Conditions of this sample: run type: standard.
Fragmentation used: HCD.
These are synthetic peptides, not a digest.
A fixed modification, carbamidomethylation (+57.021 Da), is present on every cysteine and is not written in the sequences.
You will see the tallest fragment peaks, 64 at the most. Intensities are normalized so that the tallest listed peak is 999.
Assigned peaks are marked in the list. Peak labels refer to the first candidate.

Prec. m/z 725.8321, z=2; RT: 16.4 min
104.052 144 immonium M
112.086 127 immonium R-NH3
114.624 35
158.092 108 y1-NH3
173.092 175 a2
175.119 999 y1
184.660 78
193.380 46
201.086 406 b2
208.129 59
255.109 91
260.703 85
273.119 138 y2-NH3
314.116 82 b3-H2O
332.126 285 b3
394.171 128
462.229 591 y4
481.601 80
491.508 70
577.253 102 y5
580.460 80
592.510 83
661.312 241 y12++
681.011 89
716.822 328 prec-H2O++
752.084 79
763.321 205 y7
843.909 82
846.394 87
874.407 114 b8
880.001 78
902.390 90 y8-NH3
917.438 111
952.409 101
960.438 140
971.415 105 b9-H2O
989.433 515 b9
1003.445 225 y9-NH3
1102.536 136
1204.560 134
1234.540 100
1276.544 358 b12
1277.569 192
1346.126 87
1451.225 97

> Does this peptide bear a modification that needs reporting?
No modification to report.

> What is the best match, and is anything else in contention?
EAMVTRGEDTADR 99%